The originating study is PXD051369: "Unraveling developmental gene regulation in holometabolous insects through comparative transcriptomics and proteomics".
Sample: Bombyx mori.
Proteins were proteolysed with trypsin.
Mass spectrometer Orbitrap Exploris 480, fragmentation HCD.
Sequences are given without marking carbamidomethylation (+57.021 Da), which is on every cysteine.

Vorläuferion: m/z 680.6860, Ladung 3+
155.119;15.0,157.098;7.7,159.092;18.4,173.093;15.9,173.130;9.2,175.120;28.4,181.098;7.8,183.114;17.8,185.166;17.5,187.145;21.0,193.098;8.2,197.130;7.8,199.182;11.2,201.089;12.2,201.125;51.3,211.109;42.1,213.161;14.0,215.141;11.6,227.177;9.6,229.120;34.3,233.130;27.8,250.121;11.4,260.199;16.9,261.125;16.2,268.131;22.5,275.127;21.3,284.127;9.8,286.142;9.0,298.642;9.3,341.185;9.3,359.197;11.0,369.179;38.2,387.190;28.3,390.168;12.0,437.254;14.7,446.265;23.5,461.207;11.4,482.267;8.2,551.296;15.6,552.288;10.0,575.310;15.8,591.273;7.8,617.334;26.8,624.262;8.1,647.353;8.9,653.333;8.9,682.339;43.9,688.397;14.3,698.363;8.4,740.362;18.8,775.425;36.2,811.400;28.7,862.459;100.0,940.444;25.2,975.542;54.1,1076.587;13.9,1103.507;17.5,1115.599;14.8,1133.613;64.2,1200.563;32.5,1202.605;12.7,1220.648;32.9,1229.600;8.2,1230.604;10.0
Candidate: AETAVLVGVPYEASTDYVR [very high]
Precursor mass error: +7.4 ppm
Share of listed intensity explained: 18%
Observed mass: 2039.036 Da
Interpreted peaks:
* 173.093 = a2
* 175.120 = y1
* 201.089 = b2
* 268.131 = y4-NH3^2
* 284.127 = b3-H2O
* 437.254 = y3
* 653.333 = y5
* 740.362 = y6
* 811.400 = y7
* 940.444 = y8
* 1103.507 = y9
* 1200.563 = y10